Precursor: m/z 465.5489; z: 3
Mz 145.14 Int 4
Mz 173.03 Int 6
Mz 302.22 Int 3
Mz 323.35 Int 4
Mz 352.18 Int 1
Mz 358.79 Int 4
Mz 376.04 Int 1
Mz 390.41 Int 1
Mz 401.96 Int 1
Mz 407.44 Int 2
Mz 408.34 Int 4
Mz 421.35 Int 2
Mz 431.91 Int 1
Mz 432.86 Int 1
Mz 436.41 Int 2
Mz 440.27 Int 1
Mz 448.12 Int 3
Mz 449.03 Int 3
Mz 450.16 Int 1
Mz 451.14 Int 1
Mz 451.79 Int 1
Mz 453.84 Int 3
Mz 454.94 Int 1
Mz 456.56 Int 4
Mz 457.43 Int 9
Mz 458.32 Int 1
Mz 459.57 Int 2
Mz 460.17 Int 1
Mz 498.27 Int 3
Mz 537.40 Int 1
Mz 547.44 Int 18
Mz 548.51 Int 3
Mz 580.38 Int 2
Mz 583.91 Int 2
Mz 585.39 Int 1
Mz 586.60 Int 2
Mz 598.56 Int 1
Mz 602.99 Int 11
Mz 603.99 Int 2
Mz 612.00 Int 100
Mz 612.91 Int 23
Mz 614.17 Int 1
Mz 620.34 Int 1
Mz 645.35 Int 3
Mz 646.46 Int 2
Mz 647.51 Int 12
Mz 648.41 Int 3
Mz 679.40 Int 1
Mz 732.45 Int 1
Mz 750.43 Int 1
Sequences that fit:
#1 TAEYDVAFGERH 0.99
PTMs: none | Theoretical neutral mass: 1393.6262 Da | Error: -1.0 ppm | Intensity explained: 64% | Cleavages seen: 6 of 11 | Precursor neutral mass: 1393.625 Da | Order not shown by the fragments: Y4-V6, G9-H12
Assigned peaks: y4+ at 498.27 | y5+ at 645.35 | y5++ at 323.35 | y6++ at 358.79 | y9++ at 547.44 | y10++ at 612.00 | y11++ at 647.51 | b2+ at 173.03 | b3+ at 302.22 | y10-H2O++ at 602.99 | a2+ at 145.14 | y5+ M+1 at 646.46

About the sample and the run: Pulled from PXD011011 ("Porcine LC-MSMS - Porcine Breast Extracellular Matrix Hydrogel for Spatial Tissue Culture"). Organism(s): Sus scrofa domesticus. Proteomic characterisation of the extracellular matrix extracted from decellularised porcine breast fatty tissue, used to make hydrogels and porous scaffolds for spatial culture of human breast cells. Decellularisation with detergents (conventional method versus a modified method) was followed by protein extraction with a urea/thiourea gradient and LC-MS/MS identification. Experimental condition: material: decellularized breast fatty tissue extracellular matrix. For digestion, trypsin was used. Analysis was carried out on LTQ Orbitrap Elite. Fragment tolerance: 0.5 m/z.